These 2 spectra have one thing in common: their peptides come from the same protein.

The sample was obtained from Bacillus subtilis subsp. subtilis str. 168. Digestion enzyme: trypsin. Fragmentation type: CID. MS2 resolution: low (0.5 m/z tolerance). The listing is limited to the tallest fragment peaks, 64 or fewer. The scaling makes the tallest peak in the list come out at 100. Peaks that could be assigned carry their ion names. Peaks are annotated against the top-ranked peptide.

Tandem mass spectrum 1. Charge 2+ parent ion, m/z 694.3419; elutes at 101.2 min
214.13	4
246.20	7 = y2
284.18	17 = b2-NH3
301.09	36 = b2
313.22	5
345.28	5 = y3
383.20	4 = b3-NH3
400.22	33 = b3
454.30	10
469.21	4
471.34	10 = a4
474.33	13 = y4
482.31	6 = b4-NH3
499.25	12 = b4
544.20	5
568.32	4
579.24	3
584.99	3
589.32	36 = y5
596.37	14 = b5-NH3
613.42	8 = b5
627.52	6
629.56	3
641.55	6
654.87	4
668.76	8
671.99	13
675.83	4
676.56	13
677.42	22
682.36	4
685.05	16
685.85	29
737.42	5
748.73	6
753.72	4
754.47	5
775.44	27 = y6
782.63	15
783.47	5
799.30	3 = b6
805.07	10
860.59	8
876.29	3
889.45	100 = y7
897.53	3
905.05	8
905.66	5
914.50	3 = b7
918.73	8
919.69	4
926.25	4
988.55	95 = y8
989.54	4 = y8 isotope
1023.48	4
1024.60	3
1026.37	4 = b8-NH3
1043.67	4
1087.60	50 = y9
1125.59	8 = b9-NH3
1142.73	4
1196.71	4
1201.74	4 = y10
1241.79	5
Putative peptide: WNVVNWDEVAR (prob. 99%)

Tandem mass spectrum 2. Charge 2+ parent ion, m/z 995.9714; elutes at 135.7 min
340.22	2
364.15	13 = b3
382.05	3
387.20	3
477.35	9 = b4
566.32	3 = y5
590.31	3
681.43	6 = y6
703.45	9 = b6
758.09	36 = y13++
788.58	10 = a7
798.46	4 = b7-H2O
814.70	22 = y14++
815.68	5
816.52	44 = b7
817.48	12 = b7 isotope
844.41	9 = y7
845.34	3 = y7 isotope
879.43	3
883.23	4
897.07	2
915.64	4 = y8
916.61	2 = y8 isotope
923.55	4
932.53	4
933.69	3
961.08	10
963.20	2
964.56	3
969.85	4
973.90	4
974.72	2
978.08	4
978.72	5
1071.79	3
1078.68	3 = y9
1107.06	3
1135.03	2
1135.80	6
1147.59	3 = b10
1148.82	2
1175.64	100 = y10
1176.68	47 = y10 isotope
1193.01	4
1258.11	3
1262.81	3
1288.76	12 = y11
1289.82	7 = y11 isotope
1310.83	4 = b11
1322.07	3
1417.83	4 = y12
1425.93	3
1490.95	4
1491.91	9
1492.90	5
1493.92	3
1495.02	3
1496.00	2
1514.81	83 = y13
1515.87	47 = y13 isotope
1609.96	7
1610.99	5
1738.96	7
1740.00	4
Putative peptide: AYELPELPYAYDALEPH (prob. 99%)

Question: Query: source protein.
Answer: Superoxide dismutase [Mn] (sodA, P54375).

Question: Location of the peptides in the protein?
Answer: AYELPELPYAYDALEPH (2-18), WNVVNWDEVAR (186-196).

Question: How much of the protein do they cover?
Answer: Residues covered: 28; residues in the protein: 202; coverage: 14%.